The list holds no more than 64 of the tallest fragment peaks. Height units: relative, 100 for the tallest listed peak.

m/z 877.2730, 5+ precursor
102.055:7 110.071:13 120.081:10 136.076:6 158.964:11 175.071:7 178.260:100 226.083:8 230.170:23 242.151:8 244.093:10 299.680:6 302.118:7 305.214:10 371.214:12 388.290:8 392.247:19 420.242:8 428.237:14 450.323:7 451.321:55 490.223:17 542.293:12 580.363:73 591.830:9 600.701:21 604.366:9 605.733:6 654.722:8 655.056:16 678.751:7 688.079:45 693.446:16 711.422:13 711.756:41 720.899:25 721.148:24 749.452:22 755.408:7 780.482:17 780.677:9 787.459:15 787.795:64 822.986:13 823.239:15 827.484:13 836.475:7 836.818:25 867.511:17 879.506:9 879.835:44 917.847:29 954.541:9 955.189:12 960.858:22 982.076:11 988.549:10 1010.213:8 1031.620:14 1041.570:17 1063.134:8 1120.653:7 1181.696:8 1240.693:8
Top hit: (tmtpro)-DIK(tmtpro)EK(tmtpro)LC(cam)YVALDFENEM(ox)ATAASSSSLEK(tmtpro) (0.99)
Mods: a TMTpro tag on the N-terminus, a TMTpro tag on K3, a TMTpro tag on K5, carbamidomethylation on C7, oxidation on M17 and a TMTpro tag on K28
Molecular formula: C167[13C]28H317N37[15N]8O62S2
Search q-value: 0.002
Neutral mass: 4381.329 Da
Interpreted peaks: 580.363 is y2, 787.795 is b12^3, 451.321 is y1, 688.079 is b9^3, 879.835 is b14^3, 711.756 is b10^3, 917.847 is b15^3, 836.818 is b13^3, 960.858 is b16^3, 749.452 is b11^3, 600.701 is b7^3, 392.247 is a1, 780.482 is y4, 1041.570 is y7, 867.511 is y5, 655.056 is b8^3, 693.446 is y3, 1031.620 is b9^2, 982.076 is b8^2, 305.214 is intact tag, 244.093 is internal EN, 120.081 is F immonium, 954.541 is y6, 420.242 is b1, 226.083 is internal EN-H2O, 175.071 is internal SS, 102.055 is E immonium, 136.076 is Y immonium

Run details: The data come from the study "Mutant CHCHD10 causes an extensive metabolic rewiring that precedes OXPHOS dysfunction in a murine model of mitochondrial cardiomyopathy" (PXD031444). This one is from Mus musculus. Protein cleavage by trypsin. The peptide ions were fragmented by HCD; the mass spectrometer was Orbitrap Fusion Lumos.